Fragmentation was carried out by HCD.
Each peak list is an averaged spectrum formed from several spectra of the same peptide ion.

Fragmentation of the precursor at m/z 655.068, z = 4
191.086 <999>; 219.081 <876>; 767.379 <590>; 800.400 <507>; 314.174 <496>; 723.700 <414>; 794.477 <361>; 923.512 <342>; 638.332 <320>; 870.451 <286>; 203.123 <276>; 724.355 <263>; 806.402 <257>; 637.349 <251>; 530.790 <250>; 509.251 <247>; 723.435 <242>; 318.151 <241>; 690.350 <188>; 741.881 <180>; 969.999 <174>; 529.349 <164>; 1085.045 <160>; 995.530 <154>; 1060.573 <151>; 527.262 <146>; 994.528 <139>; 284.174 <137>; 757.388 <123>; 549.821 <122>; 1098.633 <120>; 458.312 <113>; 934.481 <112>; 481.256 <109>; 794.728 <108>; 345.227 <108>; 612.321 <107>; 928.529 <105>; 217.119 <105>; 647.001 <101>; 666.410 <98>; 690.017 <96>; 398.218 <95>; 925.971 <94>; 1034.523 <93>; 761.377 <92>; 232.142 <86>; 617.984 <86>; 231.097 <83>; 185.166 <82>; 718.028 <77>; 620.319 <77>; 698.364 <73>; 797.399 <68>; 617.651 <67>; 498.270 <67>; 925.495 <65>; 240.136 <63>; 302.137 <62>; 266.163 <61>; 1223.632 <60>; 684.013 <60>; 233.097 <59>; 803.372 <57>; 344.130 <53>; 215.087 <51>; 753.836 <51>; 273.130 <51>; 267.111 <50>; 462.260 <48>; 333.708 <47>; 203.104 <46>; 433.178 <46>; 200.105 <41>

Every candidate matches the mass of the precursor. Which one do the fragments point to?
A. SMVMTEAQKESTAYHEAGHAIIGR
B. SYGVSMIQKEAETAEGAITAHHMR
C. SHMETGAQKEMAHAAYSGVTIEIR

SMVMTEAQKESTAYHEAGHAIIGR (A). Number of matched b and y ions: 28 for A, 1 for B and 0 for C.

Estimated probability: 99%
Matched peaks: 191.086 = a2, 200.105 = int. AQ, 203.104 = int. TE-CO, 215.087 = int. MT-H2O, 219.081 = b2, 231.097 = int. TE, 232.142 = y2, 233.097 = int. MT, 267.111 = int. HE, 302.137 = int. TEA, 318.151 = b3, 333.708 = y6 2+, 345.227 = y3, 433.178 = int. MTEA, 458.312 = y4, 462.260 = y9 2+, 529.349 = y5, 530.790 = y10 2+, 612.321 = y11 2+, 647.001 = y18 3+, 666.410 = y6, 690.017 = y19 3+, 690.350 = y19 3+ 13C, 698.364 = y13 2+, 723.435 = y7, 723.700 = y20 3+, 741.881 = y14 2+, 767.379 = y21 3+, 797.399 = y15-H2O 2+, 800.400 = y22 3+, 806.402 = y15 2+, 870.451 = y16 2+, 923.512 = y9, 925.971 = y17-NH3 2+, 934.481 = y17 2+, 969.999 = y18 2+, 1034.523 = y19 2+, 1060.573 = y10, 1085.045 = y20 2+, 1223.632 = y11